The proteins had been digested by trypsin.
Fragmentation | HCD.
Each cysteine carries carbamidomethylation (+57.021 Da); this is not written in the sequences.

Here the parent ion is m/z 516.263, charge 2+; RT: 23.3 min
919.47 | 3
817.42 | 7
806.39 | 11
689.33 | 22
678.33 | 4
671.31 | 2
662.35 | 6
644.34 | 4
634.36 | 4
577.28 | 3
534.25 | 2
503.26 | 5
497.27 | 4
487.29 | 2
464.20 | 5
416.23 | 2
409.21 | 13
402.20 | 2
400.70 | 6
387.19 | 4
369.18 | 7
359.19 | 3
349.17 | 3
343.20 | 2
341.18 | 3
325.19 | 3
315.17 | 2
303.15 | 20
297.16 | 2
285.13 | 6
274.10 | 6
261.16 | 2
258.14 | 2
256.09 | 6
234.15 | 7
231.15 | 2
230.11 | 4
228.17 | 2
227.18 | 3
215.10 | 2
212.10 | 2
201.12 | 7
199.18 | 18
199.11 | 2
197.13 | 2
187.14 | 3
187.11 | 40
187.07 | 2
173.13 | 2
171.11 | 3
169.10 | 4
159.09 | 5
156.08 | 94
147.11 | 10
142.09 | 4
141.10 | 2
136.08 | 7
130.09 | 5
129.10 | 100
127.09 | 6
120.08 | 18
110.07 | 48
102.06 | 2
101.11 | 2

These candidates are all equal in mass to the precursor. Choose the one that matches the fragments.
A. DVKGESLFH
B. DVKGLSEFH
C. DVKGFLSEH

A
Matched fragment ions of the b and y series: 9 for A, 7 for B and 6 for C.

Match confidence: secure, 99%
What each peak is:
ion	m/z
y1	156.08
Imm-H	110.07
a2	187.11
y6	689.33
y2	303.15
Imm-F	120.08
y7++	409.21
y7	817.42
internal-SL	201.12
y2-H2O	285.13
internal-GES	274.10
internal-GES-H2O	256.09
y7-NH3++	400.70
y4	503.26
internal-GESL	387.19
b3-H2O	325.19
internal-GE	187.07
Imm-K	101.11
y6-H2O	671.31
b2	215.10
internal-SL-CO	173.13
Imm-E	102.06
y3	416.23
internal-KGE	315.17
internal-KGE-H2O	297.16
b3	343.20
internal-VK	228.17
internal-KGES	402.20